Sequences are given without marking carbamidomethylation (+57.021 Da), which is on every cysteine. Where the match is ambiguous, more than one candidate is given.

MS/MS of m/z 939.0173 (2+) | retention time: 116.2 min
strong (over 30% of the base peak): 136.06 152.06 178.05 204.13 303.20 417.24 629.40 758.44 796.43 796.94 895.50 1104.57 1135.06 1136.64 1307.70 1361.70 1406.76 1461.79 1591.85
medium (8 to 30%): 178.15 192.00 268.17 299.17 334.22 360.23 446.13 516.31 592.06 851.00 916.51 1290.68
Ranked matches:
* ATIGQVGNLQHELVNVGK (0.99)
PTMs: none
Precursor mass error: +1.8 ppm
Share of listed intensity explained: 60%
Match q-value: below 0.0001
Organism: Staphylococcus aureus
Observed mass: 1876.020 Da
Order not shown by the fragments: A1-I3, G4-Q5, G7-N8, L9-Q10, G17-K18
Ion assignments: y2 = 204.13, y3 = 303.20, y4 = 417.24, y5 = 516.31, y6 = 629.40, y7 = 758.44, y8 = 895.50, y10 = 1136.64, y12 = 1307.70, y13 = 1406.76, y15 = 1591.85, y15^2 = 796.43, b13 = 1361.70, y12-NH3 = 1290.68, b3-H2O = 268.17, int IGQ = 299.17

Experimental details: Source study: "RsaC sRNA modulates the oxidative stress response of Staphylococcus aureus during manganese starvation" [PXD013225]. The sample was obtained from Staphylococcus aureus. Sample details: material: cytoplasmic proteins; method: label-free nanoLC-MS/MS. The sample was digested using trypsin.